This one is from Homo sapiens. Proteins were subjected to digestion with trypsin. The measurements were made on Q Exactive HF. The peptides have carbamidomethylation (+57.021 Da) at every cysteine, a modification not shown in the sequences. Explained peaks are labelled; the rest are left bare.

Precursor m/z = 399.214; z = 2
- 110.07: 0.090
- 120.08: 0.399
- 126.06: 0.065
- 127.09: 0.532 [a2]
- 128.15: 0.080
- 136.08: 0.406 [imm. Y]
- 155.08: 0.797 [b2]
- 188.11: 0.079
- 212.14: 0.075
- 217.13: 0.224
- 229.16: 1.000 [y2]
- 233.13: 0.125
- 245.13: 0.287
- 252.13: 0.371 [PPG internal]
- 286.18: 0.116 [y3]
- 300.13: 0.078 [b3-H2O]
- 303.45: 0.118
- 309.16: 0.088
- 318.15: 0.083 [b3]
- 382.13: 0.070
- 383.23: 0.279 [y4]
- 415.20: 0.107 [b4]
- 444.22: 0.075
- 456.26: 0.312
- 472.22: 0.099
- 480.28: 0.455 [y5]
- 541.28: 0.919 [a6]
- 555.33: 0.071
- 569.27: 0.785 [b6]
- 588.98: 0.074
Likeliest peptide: GPYPPGPL
Conf.: 98%
Close rivals: none close
PTMs: none
Molecular formula: C39H56N8O10
Calculated mass: 796.4119 Da
Backbone bonds with an ion: 5 of 7
Cleavage: one end was not made by the enzyme
Order not shown by the fragments: G1-P2, P7-L8